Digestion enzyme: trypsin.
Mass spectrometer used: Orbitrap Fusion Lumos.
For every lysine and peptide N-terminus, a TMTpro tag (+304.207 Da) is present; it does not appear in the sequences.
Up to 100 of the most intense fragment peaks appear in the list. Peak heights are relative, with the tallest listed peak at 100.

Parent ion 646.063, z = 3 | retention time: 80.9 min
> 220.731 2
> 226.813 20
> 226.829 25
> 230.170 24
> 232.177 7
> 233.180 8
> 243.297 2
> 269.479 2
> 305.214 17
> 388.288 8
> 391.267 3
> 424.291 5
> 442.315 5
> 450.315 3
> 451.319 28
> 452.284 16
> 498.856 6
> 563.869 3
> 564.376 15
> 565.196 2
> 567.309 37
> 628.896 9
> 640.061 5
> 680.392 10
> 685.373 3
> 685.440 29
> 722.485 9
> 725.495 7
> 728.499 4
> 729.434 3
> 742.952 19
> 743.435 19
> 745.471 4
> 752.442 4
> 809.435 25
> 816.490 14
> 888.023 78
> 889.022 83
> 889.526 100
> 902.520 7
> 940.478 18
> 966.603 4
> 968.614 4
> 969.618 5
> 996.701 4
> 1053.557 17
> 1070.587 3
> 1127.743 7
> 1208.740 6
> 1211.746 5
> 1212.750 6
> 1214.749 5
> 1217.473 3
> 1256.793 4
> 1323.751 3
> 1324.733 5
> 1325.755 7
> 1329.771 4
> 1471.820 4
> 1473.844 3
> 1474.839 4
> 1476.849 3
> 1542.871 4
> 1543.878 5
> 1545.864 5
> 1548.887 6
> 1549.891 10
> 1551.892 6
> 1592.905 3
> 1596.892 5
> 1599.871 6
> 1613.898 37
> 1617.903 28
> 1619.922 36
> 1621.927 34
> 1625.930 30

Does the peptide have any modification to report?
Negative.

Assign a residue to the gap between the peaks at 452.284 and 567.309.
They sit 115.025 apart, and that matches aspartate (D) (residue mass 115.027).

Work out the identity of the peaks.
305.21 [cleaved tag]; 424.29 [a1]; 442.32 [y2++]; 451.32 [y1]; 452.28 [b1]; 498.86 [y3++]; 564.38 [y4++]; 567.31 [b2]; 628.90 [y5++]; 640.06 [precursor-H2O+++]; 680.39 [b3]; 685.44 [y6++]; 742.95 [y7++]; 743.44 [b7++]; 809.44 [b4]; 940.48 [b5]; 996.70 [y3]; 1053.56 [b6]; 1127.74 [y4]; 1256.79 [y5]

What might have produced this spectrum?
1. FDLEMLKK (prob. 99%)

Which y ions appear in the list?
y1, y2, y3, y4, y5, y6 and y7.

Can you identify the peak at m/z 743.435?
You are looking at b7++ at m/z 743.435, which corresponds to the first 7 residues (FDLEMLK), charge 2+.

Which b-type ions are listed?
b1, b2, b3, b4, b5, b6 and b7.

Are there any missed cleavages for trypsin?
Missed after K7; count 1.